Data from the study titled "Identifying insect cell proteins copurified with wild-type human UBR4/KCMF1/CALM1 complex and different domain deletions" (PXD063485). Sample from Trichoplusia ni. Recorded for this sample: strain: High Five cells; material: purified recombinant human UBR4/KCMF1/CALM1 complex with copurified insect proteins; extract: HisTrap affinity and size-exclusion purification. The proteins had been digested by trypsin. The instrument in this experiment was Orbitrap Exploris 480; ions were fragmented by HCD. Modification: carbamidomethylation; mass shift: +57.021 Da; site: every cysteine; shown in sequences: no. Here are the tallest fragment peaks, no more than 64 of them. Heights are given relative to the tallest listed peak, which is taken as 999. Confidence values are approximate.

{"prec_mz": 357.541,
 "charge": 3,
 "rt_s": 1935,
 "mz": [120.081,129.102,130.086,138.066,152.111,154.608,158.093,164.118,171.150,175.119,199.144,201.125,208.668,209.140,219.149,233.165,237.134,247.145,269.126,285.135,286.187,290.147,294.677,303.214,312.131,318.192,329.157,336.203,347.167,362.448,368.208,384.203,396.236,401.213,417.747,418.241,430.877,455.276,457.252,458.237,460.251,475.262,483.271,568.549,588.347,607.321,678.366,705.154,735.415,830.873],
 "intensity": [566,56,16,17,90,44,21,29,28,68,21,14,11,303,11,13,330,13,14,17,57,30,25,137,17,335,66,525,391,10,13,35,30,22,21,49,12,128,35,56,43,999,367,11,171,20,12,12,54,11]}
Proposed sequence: HVVFIGDRK
Match confidence: 0.99
Next best: nothing close
Modifications: none
Intensity explained: 84%
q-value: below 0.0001
From protein: 40S ribosomal protein S7 (LOC113494209, A0A7E5VIY2)
Position in protein: 87-95
Protein's organism: Trichoplusia ni
Neutral mass: 1069.601 Da
Matched peaks: 303.21 = y2 +RK; 152.11 = y2 2+; 418.24 = y3 +D; 475.26 = y4 +G; 588.35 = y5 +I; 294.68 = y5 2+; 735.42 = y6 +F; 368.21 = y6 2+; 417.75 = y7 2+ +V; 237.13 = b2 +HV; 336.20 = b3 +V; 483.27 = b4 +F; 129.10 = y1-H2O; 130.09 = y1-NH3; 286.19 = y2-NH3; 401.21 = y3-NH3; 457.25 = y4-H2O; 458.24 = y4-NH3; 318.19 = b3-H2O; 209.14 = a2; 455.28 = a4; 171.15 = int(VV-CO); 199.14 = int(VV); 219.15 = int(VF-CO); 247.15 = int(VF); 329.16 = int(GDR); 120.08 = immonium F